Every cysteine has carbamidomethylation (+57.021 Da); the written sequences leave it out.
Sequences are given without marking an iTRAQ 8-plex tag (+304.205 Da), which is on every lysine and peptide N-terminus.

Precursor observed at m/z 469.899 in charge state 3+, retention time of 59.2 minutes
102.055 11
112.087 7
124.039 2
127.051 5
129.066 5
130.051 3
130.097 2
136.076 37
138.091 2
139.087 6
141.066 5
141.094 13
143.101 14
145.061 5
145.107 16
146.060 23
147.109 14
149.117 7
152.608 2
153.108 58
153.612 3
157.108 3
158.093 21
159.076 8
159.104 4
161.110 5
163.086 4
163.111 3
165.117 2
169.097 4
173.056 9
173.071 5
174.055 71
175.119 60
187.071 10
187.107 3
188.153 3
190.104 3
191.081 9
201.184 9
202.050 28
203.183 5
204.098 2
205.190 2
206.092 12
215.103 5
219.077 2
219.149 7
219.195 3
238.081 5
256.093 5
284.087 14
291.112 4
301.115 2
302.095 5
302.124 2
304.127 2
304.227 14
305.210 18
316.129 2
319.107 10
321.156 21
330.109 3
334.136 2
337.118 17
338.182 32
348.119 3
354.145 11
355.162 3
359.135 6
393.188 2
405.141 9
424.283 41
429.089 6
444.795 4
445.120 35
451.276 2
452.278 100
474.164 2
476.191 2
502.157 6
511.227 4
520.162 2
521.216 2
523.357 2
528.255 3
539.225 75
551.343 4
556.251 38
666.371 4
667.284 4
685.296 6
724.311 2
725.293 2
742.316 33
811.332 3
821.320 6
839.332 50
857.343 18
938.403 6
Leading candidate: FVDGEW[Dioxidation]YR (confidence 90%)
PTMs: dioxidation on W6; Formula: C58[13C]7H90N15[15N]O19; Intensity explained: 56%; Precursor neutral mass: 1406.675 Da; Stretches of unproven order: none
Identified fragments:
b1	452.278
y3-NH3	539.225
y1	175.119
y6-H2O	839.332
a1	424.283
y3	556.251
imm Y	136.076
y5	742.316
y2	338.182
y2-NH3	321.156
y1-NH3	158.093
cleaved tag	305.210
y6	857.343
int(DGE-H2O)	284.087
imm E	102.055
int(GE)	187.071
int(GEW[Dioxidation])	405.141
int(DG)	173.056
int(GE-CO)	159.076
imm R-NH3	112.087
y7-H2O	938.403
y4	685.296
int(DGE)	302.095
int(VD)	215.103
int(DG-CO)	145.061
b3	666.371
y4-H2O	667.284
int(VD-CO)	187.107
int(EW[Dioxidation]-H2O)	330.109
int(EW[Dioxidation])	348.119
y1-H2O	157.108
a2	523.357
y5-NH3	725.293
y5-H2O	724.311
int(DGEW[Dioxidation])	520.162

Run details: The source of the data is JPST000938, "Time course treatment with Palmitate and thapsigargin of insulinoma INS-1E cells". organism=Rattus rattus. Sample conditions: material: INS-1E insulinoma cells; strain: INS-1E. Proteolytic enzyme: trypsin. Mass spectrometer LTQ Orbitrap Velos, fragmentation HCD.